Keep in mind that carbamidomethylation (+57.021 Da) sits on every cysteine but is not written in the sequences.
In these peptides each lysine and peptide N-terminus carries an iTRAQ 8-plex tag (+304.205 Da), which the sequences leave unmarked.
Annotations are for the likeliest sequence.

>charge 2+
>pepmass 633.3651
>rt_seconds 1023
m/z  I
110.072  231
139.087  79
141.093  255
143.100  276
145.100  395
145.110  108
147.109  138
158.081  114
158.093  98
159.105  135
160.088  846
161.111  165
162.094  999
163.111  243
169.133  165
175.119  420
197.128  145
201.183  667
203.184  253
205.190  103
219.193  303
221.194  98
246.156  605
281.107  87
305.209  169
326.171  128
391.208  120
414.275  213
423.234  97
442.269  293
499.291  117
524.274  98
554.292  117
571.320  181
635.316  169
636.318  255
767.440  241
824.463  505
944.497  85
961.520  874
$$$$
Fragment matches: [(175.12, "y1"), (246.16, "y2"), (571.32, "y5"), (767.44, "y7"), (824.46, "y8"), (442.27, "b1"), (499.29, "b2"), (158.09, "y1-17"), (554.29, "y5-17"), (414.28, "a1"), (326.17, "internal-PVE"), (110.07, "immonium H")]
Best candidate: HGPVPVEAR - confident, 99%
Modifications: only the fixed ones
Precursor mass error: -3.0 ppm
Intensity explained: 30%
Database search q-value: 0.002
Taxon: Homo sapiens
Measured neutral mass: 1264.716 Da

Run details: Species of origin: Homo sapiens. Tissue ground in liquid nitrogen, extracted in SDS/DTT/Tris buffer at 95 °C with sonication, tryptic digestion, iTRAQ labelling, LC-MS/MS on a Q Exactive. Sample details: material: uterosacral ligament connective tissue. Digestion: trypsin. The instrument in this experiment was Q Exactive.